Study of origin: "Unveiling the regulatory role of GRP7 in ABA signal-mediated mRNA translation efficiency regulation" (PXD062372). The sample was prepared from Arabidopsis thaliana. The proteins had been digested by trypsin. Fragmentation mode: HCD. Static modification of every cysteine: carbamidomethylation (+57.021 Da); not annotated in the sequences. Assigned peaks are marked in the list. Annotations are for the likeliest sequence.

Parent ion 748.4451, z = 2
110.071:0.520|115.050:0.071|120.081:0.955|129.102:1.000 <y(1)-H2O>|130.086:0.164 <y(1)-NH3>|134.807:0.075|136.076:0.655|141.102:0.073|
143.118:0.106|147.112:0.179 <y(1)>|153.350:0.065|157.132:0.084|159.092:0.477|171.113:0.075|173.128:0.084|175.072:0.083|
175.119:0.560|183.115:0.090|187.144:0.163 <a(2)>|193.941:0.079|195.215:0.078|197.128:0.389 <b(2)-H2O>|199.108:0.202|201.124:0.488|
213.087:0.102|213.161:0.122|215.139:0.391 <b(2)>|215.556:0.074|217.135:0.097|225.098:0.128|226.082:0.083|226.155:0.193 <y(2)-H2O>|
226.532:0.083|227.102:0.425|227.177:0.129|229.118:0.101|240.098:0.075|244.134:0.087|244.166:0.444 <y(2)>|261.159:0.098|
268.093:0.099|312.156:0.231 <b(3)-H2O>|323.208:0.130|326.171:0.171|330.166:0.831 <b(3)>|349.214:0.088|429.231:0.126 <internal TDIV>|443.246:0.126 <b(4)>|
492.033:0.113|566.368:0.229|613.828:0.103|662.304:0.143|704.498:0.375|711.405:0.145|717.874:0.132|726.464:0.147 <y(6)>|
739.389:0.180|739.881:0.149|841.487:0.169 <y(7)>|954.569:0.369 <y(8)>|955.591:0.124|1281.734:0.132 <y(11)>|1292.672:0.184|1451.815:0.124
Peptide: LTDIVIDINRVPK, 99%
Calculated mass: 1494.8770 Da
Explained intensity: 36%
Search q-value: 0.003
Neutral mass: 1494.876 Da
Specificity: one end was not made by the enzyme